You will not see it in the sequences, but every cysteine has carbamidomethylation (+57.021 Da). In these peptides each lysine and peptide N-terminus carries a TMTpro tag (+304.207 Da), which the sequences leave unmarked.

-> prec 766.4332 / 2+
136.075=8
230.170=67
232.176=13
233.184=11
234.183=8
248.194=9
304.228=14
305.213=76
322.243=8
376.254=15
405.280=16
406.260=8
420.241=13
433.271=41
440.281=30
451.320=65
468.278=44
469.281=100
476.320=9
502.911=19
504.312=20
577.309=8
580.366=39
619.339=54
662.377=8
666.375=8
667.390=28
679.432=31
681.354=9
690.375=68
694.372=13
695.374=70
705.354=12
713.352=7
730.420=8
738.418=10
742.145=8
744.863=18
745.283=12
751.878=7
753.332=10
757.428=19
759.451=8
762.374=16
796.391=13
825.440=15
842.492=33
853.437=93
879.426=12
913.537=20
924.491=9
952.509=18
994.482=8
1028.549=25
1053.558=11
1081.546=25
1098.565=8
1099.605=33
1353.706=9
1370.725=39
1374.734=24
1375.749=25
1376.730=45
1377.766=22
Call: QADAYVEK
Estimated confidence: almost certain
Other contenders: none
PTMs: only the fixed ones | Elemental formula: C56[13C]14H112N12[15N]4O21 | Calculated mass: 1530.8539 Da | Bond coverage: 7 of 7 | Organism: Homo sapiens | Neutral mass: 1530.852 Da
Fragment ions: 451.320: y1 | 580.366: y2 | 679.432: y3 | 842.492: y4 | 913.537: y5 | 1028.549: y6 | 1099.605: y7 | 433.271: b1 | 504.312: b2 | 619.339: b3 | 690.375: b4 | 853.437: b5 | 952.509: b6 | 1081.546: b7 | 405.280: a1 | 476.320: a2 | 662.377: a4 | 825.440: a5 | 1053.558: a7 | 757.428: p-18^2+ | 136.075: imm. Y | 305.213: whole tag

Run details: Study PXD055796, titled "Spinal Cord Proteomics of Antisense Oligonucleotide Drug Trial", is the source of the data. Sample organism: Homo sapiens. Experimental condition: run type: fraction series; material: spinal cord tissue; extract: high-pH reversed-phase peptide fraction; fraction: 62. Digestion enzyme: trypsin. Measured on Orbitrap Astral (HCD).